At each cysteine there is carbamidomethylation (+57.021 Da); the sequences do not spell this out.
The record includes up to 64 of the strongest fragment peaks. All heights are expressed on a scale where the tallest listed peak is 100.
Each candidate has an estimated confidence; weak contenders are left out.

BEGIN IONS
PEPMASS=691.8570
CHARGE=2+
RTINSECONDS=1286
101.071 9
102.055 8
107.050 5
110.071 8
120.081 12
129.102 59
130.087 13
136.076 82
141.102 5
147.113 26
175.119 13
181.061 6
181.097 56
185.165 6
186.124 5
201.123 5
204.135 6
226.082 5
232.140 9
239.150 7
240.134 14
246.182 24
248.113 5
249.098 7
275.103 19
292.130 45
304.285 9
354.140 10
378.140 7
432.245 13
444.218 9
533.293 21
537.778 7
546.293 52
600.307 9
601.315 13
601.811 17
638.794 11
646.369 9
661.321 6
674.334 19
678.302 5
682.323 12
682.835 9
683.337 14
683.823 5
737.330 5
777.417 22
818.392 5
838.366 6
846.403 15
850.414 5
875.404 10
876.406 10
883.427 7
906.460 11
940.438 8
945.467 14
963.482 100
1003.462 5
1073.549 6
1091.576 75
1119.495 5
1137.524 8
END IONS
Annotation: 147.113 = y1, 246.182 = y2, 432.245 = y4, 533.293 = y5, 777.417 = y7, 906.460 = y8, 963.482 = y9, 1091.576 = y10, 546.293 = y10++, 292.130 = b2, 737.330 = b6, 850.414 = b7, 1137.524 = b10, 129.102 = y1-H2O, 130.087 = y1-NH3, 945.467 = y9-H2O, 537.778 = y10-NH3++, 601.315 = y11-H2O++, 601.811 = y11-NH3++, 275.103 = b2-NH3, 683.337 = parent-NH3++, 186.124 = int KG, 101.071 = immonium Q, 102.055 = immonium E, 136.076 = immonium Y
Interpretation: YQKGEMLTGEVK
Est. probability: 99%
Modifications: none
Precursor error: +6.0 ppm
Order taken from the database: Y1-Q2, G9-E10

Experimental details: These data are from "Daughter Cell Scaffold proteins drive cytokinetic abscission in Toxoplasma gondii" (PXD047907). Derived from Toxoplasma gondii GT1. Sample conditions: material: tachyzoites. Peptides were generated by digestion with trypsin. The instrument used was Q Exactive.